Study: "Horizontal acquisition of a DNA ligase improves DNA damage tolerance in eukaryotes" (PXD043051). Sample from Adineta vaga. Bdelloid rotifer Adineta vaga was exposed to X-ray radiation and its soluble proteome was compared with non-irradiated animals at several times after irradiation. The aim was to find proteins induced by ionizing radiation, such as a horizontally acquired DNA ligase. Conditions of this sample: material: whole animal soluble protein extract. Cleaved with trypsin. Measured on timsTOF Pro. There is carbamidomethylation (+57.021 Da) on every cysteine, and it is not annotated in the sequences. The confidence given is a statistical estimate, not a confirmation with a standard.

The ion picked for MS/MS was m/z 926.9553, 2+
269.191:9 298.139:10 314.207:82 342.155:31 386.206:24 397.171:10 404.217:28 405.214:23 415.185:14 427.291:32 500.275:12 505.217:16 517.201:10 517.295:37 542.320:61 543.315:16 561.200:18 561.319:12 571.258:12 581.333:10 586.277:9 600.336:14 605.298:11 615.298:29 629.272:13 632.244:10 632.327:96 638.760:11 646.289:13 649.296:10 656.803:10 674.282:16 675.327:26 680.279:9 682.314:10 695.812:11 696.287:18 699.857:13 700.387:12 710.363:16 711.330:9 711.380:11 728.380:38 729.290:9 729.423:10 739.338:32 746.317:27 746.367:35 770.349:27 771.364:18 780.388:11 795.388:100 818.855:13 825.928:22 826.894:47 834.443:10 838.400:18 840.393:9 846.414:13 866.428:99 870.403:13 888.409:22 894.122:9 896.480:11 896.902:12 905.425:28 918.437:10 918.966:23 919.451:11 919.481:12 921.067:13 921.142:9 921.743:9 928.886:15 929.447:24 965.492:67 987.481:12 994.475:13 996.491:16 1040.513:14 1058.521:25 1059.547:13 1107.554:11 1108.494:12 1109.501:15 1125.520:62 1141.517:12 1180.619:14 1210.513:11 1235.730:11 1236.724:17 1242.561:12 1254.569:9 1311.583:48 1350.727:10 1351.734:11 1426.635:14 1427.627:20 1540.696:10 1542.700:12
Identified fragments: 795.39 [y6], 866.43 [y7], 632.33 [y5], 314.21 [b3], 965.49 [y8], 1125.52 [y9], 542.32 [b5], 1311.58 [y11], 826.89 [y14++], 728.38 [b7], 517.30 [y4], 427.29 [b4], 615.30 [y5-NH3], 404.22 [y3], 770.35 [y13++], 1058.52 [b10], 386.21 [y3-H2O], 888.41 [b8], 1427.63 [y12 M+1], 710.36 [b7-H2O], 1109.50 [y9-NH3 M+1], 1426.64 [y12], 415.19 [int. LDGE], 1040.51 [b10-H2O], 870.40 [b8-H2O], 700.39 [a7], 1108.49 [y9-NH3], 987.48 [b9], 500.28 [y4-NH3], 581.33 [b6-H2O], 918.44 [parent-NH3++], 1254.57 [y10]
Rank 1: SLILDGECVAYDIEQK (almost certain)
Elemental formula: C80H129N19O29S | Theoretical neutral mass: 1851.8924 Da | Precursor mass error: +2.0 ppm | Bonds covered: 12 of 15 | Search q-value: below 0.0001 | Neutral mass: 1851.896 Da | Order taken from the database: S1-L2, E14-K16